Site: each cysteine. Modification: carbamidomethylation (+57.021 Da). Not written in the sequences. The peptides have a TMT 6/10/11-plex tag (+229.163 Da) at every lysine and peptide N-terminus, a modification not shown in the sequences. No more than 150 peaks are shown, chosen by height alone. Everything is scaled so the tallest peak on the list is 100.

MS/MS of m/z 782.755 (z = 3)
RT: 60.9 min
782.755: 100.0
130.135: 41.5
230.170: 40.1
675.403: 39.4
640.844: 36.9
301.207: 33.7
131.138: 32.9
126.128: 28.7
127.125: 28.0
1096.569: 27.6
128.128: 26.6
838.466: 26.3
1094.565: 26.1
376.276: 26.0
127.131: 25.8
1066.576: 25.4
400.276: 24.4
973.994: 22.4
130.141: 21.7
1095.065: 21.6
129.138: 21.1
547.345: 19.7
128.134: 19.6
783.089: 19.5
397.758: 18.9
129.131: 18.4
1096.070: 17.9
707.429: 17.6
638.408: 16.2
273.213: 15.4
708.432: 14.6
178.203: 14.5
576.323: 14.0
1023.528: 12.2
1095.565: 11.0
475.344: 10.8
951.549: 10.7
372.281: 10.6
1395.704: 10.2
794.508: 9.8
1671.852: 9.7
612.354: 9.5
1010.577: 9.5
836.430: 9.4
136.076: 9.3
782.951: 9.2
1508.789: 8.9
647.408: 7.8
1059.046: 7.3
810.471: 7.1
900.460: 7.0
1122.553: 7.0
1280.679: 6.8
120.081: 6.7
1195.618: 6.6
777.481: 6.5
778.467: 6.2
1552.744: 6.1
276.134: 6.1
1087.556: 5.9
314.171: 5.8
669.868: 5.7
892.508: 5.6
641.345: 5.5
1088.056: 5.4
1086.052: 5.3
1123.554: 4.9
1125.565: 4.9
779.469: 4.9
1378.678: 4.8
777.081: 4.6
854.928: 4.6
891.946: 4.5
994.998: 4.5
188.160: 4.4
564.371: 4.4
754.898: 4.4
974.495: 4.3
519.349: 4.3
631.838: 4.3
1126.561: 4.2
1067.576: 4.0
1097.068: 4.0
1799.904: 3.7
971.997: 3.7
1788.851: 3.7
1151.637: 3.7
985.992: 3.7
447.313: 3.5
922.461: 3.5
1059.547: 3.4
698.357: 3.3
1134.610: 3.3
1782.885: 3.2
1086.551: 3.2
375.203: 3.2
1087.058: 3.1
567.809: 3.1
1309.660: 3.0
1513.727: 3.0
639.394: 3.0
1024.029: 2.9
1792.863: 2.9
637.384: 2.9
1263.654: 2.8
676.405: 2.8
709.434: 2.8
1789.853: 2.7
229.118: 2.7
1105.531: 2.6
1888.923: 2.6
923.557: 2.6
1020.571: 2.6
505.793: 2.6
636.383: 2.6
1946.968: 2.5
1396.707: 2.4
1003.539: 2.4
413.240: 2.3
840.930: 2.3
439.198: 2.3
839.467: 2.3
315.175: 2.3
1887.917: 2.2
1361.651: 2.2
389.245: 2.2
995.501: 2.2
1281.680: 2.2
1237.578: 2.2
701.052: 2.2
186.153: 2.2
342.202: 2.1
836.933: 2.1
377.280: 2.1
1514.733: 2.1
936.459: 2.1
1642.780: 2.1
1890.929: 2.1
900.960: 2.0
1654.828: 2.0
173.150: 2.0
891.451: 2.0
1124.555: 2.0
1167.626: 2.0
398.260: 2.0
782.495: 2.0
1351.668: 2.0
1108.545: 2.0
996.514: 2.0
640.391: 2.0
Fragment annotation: 376.276 is y1 | 475.344 is y2 | 638.408 is y3 | 794.508 is y4 | 397.758 is y4^2 | 1151.637 is y7 | 576.323 is y7^2 | 1280.679 is y8 | 640.844 is y8^2 | 1395.704 is y9 | 698.357 is y9^2 | 1508.789 is y10 | 754.898 is y10^2 | 1671.852 is y11 | 836.430 is y11^2 | 1799.904 is y12 | 900.460 is y12^2 | 1946.968 is y13 | 973.994 is y13^2 | 1023.528 is y14^2 | 301.207 is b1 | 400.276 is b2 | 547.345 is b3 | 675.403 is b4 | 838.466 is b5 | 951.549 is b6 | 1066.576 is b7 | 1195.618 is b8 | 1309.660 is b9 | 1552.744 is b11 | 854.928 is b12^2 | 936.459 is b13^2 | 985.992 is b14^2 | 777.481 is y4-NH3 | 389.245 is y4-NH3^2 | 892.508 is y5-NH3 | 1020.571 is y6-NH3 | 1134.610 is y7-NH3 | 567.809 is y7-NH3^2 | 1263.654 is y8-NH3 | 631.838 is y8-H2O^2 | 1378.678 is y9-NH3 | 1654.828 is y11-NH3 | 1782.885 is y12-NH3 | 891.451 is y12-H2O^2 | 891.946 is y12-NH3^2 | 273.213 is a1 | 372.281 is a2 | 519.349 is a3 | 647.408 is a4 | 810.471 is a5 | 923.557 is a6 | 1167.626 is a8 | 777.081 is parent-NH3^3 | 782.755 is parent^3 | 229.118 is int ID | 276.134 is int FQ | 375.203 is int VFQ | 439.198 is int FQY | 120.081 is Imm-F | 136.076 is Imm-Y | 230.170 is whole tag | 126.128 is reporter | 127.125 is reporter | 127.131 is reporter | 128.128 is reporter | 128.134 is reporter | 129.131 is reporter | 129.138 is reporter | 130.135 is reporter | 130.141 is reporter | 131.138 is reporter | 377.280 is y1+i | 398.260 is y4^2+i | 641.345 is y8^2+i | 676.405 is b4+i | 783.089 is parent^3+i | 836.933 is y11^2+i | 839.467 is b5+i | 900.960 is y12^2+i | 974.495 is y13^2+i | 1024.029 is y14^2+i | 1067.576 is b7+i | 1281.680 is y8+i | 1396.707 is y9+i
Peptide call: AVFQYIDENQDRYVK
Chance of being right: 0.99
Mods: only the fixed ones; Elemental formula: C101[13C]8H166N24[15N]2O31; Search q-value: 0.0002; Protein's organism: Mus musculus; Precursor neutral mass: 2345.243 Da

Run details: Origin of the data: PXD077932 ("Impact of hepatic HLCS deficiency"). The sample is from Mus musculus. The protease here was trypsin. Peptides were fragmented with HCD and the spectra were recorded on Orbitrap Fusion Lumos.